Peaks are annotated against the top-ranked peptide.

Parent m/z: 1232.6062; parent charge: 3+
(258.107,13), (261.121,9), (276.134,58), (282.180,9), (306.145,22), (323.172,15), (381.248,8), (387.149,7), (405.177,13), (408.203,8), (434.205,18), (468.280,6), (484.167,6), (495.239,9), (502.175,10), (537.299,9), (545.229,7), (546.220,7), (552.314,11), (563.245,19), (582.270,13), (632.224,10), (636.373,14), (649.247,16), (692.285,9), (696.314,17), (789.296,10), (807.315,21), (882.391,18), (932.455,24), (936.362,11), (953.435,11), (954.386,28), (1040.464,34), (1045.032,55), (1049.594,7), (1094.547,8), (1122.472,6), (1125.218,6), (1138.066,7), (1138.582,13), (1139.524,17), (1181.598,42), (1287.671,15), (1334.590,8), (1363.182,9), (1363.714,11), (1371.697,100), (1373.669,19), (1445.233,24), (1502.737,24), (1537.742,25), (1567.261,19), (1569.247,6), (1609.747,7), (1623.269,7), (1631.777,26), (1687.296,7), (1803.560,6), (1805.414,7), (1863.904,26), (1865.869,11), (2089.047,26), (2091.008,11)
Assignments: 408.203 [y4]; 495.239 [y5]; 582.270 [y6]; 696.314 [y7]; 882.391 [y8]; 953.435 [y9]; 1040.464 [y10]; 1139.524 [y11]; 1537.742 [y15]; 1863.904 [y19]; 932.455 [y19(2+)]; 2089.047 [y21]; 1045.032 [y21(2+)]; 1094.547 [y22(2+)]; 1138.066 [y23(2+)]; 1181.598 [y24(2+)]; 1287.671 [y26(2+)]; 1371.697 [y28(2+)]; 1445.233 [y29(2+)]; 1502.737 [y30(2+)]; 1567.261 [y31(2+)]; 1631.777 [y32(2+)]; 306.145 [b3]; 434.205 [b4]; 563.245 [b5]; 692.285 [b6]; 807.315 [b7]; 954.386 [b8]; 1122.472 [b10]; 1623.269 [y32-NH3(2+)]; 1687.296 [y33-NH3(2+)]; 545.229 [b5-H2O]; 546.220 [b5-NH3]; 789.296 [b7-H2O]; 936.362 [b8-H2O]; 1363.182 [b27-H2O(2+)]; 258.107 [internal-QE]; 276.134 [internal-FQ]; 282.180 [internal-PAL]; 381.248 [internal-PALV]; 387.149 [internal-QEE]; 405.177 [internal-FQE]; 468.280 [internal-PALVS]; 502.175 [internal-QEED]; 552.314 [internal-PKPGTA]
ID: SAFQEEDFPALVSSVPKPGTAPTSLVSAWNSSSSSK (99%)
Mods: none; Precursor error: -0.9 ppm; Matched intensity: 82%; Bonds covered: 21 of 35; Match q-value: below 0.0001; From protein: E3 ubiquitin-protein ligase ZNF598 (ZNF598, Q86UK7); Position in protein: 479-514; Protein's organism: Homo sapiens; Order not shown by the fragments: S1-F3, P9-A10, L11-V12, P16-K17, P18-A21, P22-L25, S33-K36

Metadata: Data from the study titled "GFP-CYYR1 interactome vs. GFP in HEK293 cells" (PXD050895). The biological material was derived from Homo sapiens. Sample details: strain: HEK293; material: cell lysate; extract: GFP-Trap affinity pull-down. Protein digestion was performed with trypsin. Acquired on Q Exactive HF-X with HCD.